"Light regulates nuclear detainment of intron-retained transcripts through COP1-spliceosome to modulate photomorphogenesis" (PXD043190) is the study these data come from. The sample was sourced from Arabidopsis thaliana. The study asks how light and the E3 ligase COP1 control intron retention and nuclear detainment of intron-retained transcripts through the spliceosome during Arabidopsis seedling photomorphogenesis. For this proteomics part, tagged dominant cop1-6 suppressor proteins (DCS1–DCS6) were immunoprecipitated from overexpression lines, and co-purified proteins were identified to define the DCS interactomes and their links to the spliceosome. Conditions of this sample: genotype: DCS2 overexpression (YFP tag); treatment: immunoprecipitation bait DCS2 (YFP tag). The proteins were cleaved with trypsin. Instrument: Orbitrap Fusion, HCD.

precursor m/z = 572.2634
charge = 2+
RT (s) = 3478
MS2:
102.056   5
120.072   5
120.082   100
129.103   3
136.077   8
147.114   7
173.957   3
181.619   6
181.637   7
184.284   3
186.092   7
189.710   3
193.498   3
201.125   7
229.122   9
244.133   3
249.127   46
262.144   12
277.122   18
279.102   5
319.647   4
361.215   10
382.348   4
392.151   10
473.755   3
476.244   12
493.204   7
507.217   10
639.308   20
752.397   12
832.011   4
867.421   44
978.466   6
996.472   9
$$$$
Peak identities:
  102.056 Imm-E
  120.082 Imm-F
  129.103 y1-18
  136.077 Imm-Y
  147.114 y1
  201.125 int. DI-28
  229.122 int. DI
  244.133 y2-18
  249.127 a2
  262.144 y2
  277.122 b2
  279.102 int. YD
  361.215 y3
  392.151 b3
  476.244 y4
  493.204 int. YDVD
  507.217 int. DIYD
  639.308 y5
  752.397 y6
  867.421 y7
  978.466 y8-18
  996.472 y8
Leading candidate: FEDIYDVDK, probability 99%
Formula: C52H74N10O19
Mass error: -0.8 ppm
Matched intensity: 87%
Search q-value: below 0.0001
Observed mass: 1142.512 Da
Order taken from the database: none